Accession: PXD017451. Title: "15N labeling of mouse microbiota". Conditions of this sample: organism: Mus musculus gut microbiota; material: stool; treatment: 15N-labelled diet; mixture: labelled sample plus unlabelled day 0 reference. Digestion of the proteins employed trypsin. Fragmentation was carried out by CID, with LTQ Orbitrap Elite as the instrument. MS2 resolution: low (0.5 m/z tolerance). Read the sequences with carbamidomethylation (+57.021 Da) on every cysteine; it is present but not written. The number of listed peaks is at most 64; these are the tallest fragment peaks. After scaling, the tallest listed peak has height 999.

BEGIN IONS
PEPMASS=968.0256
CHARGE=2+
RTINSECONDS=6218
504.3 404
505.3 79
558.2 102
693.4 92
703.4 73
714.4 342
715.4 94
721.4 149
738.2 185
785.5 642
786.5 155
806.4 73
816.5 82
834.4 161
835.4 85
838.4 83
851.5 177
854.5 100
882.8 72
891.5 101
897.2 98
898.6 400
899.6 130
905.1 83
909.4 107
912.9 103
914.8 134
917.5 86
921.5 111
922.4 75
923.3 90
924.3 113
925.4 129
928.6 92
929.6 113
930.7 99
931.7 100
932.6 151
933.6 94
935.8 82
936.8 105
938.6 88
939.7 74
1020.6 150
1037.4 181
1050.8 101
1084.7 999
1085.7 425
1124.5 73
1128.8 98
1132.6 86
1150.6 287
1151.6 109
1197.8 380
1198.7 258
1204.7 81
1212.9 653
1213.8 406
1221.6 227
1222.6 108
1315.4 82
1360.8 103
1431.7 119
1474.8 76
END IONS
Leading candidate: PSEFNYIWIAPIPFLK, 99%
Modified residues: none; Precursor error: +1.3 ppm; Intensity explained: 57%; Order not shown by the fragments: P1-F4, P11-I12, P13-K16
Assignments:
504.3 → y4+
505.3 → y4+ M+1
558.2 → b5-NH3+
714.4 → y6+
715.4 → y6+ M+1
738.2 → b6+
785.5 → y7+
786.5 → y7+ M+1
834.4 → b7-NH3+
835.4 → b7-NH3+ M+1
851.5 → b7+
898.6 → y8+
899.6 → y8+ M+1
1037.4 → b8+
1084.7 → y9+
1085.7 → y9+ M+1
1150.6 → b9+
1151.6 → b9+ M+1
1197.8 → y10+
1198.7 → y10+ M+1
1221.6 → b10+
1222.6 → b10+ M+1
1360.8 → y11+
1431.7 → b12+
1474.8 → y12+